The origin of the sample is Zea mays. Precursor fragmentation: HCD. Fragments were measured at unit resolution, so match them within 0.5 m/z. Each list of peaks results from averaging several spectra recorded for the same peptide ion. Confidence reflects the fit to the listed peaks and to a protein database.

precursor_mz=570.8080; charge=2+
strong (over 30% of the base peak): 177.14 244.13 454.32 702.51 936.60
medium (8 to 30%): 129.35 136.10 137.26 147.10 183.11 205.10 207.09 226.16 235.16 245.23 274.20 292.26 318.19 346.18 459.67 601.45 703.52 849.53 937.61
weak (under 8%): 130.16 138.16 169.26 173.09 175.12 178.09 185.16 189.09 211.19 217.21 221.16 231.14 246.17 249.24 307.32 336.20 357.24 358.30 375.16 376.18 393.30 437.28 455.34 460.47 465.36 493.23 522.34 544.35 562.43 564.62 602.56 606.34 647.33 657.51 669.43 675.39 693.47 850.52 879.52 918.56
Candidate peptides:
- GFSFTFPIPK (99%)
Modified residues: none
Calculated monoisotopic mass: 1139.6015 Da
Share of listed intensity explained: 65%
Residues the ladder does not order: G1-F2
Peak identities:
y1 147.10
a2 177.14
b2 205.10
y2-18 226.16
y2 244.13
b3-18 274.20
b3 292.26
y3 357.24
y4-17 437.28
y4 454.32
y4 isotope 455.34
b5-18 522.34
y5 601.45
y5 isotope 602.56
b6-18 669.43
y6 702.51
y6 isotope 703.52
y7 849.53
y7 isotope 850.52
b8-18 879.52
y8-18 918.56
y8 936.60
y8 isotope 937.61